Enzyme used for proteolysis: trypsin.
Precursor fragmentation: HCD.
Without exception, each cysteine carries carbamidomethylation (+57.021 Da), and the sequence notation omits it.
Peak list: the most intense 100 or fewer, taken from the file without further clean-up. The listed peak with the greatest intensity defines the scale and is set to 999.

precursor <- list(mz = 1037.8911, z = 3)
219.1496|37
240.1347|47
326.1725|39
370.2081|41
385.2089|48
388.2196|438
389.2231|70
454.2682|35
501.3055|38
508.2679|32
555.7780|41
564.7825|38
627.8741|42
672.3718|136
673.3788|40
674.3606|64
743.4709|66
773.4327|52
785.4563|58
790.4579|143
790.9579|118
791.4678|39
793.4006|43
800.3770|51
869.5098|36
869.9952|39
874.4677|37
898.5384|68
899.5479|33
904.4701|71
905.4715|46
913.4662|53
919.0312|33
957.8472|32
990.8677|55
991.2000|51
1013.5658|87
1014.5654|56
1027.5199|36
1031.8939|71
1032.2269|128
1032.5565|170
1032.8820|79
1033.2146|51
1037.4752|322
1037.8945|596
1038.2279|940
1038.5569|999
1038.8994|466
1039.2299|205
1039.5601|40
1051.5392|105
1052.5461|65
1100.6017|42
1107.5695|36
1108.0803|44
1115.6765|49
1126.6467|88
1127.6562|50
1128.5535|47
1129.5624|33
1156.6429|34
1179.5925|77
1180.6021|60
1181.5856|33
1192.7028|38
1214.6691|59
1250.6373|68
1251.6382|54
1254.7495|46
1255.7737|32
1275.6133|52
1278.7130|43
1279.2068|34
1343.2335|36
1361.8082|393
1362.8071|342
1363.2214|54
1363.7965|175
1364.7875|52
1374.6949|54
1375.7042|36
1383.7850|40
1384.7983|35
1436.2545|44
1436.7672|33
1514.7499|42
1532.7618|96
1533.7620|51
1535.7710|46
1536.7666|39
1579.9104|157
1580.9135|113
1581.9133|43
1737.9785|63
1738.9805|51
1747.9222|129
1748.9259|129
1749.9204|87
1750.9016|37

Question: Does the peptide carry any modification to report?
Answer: None to report.

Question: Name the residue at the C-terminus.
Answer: Lysine [K].

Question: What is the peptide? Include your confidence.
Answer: AAVGEEKDINTFVGTPVEKLDLLGNLPGSK, secure, 99%

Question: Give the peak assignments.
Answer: 326.1725 [PVE internal] | 370.2081 [y4-H2O+] | 388.2196 [y4+] | 389.2231 [y4+ 13C] | 454.2682 [PVEK internal] | 501.3055 [y5+] | 555.7780 [b11-H2O++] | 564.7825 [b11++] | 627.8741 [y12++] | 672.3718 [y7+] | 673.3788 [y7+ 13C] | 785.4563 [y8+] | 790.4579 [y15++] | 790.9579 [y15++ 13C] | 800.3770 [b8+] | 898.5384 [y9+] | 899.5479 [y9+ 13C] | 913.4662 [b9+] | 919.0312 [y18++] | 1013.5658 [y10+] | 1014.5654 [y10+ 13C] | 1027.5199 [b10+] | 1031.8939 [p-H2O+++] | 1032.2269 [p-H2O+++ 13C] | 1032.5565 [p-H2O+++ 13C2] | 1032.8820 [p-H2O+++ 13C3] | 1037.8945 [p+++] | 1038.2279 [p+++ 13C] | 1038.5569 [p+++ 13C2] | 1038.8994 [p+++ 13C3] | 1107.5695 [b21++] | 1108.0803 [b21++ 13C] | 1126.6467 [y11+] | 1127.6562 [y11+ 13C] | 1128.5535 [b11+] | 1129.5624 [b11+ 13C] | 1156.6429 [y22++] | 1254.7495 [y12+] | 1275.6133 [b12+] | 1374.6949 [b13+] | 1375.7042 [b13+ 13C] | 1383.7850 [y13+] | 1384.7983 [y13+ 13C] | 1514.7499 [b15-H2O+] | 1532.7618 [b15+] | 1533.7620 [b15+ 13C] | 1579.9104 [y15+] | 1580.9135 [y15+ 13C] | 1581.9133 [y15+ 13C2] | 1737.9785 [y17+] | 1738.9805 [y17+ 13C]

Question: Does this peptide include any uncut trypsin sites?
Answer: Missed cleavages: 2; C-terminal to K7 and K19.

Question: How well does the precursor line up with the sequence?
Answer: The calculated m/z equals 1037.8906; accordingly, the error equals +0.5 ppm.

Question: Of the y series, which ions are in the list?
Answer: y4, y5, y7, y8, y9, y10, y11, y12, y13, y15, y17, y18 and y22.

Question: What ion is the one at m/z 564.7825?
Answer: Ion b11++ is the peak at m/z 564.7825: the first 11 residues (AAVGEEKDINT), charge 2+.